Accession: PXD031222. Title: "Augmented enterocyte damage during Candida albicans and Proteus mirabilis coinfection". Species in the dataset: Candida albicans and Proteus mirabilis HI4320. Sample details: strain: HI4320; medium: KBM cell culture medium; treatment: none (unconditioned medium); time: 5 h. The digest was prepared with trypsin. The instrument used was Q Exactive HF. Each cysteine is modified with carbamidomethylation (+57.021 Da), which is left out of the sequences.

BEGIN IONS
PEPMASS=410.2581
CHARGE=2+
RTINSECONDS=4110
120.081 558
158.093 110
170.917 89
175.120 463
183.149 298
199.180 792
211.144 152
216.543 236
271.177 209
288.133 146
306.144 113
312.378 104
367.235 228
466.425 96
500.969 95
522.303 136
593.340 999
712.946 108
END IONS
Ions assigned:
y1 +R 175.120
y4 +SFL 522.303
y5 +A 593.340
y1-NH3 158.093
y2-NH3 271.177
b4-H2O 367.235
a2 199.180
internal-ASF-H2O 288.133
internal-ASF 306.144
imm. F 120.081
Call: LIASFLR [95%]
Elemental formula: C39H66N10O9; Theoretical neutral mass: 818.5014 Da; Share of listed intensity explained: 76%; Backbone bonds with an ion: 3 of 6; Protein: Guanosine-5'-triphosphate,3'-diphosphate pyrophosphatase (gppA, B4F1V2); Location: 396-402; Species: Proteus mirabilis; Order taken from the database: S4-L6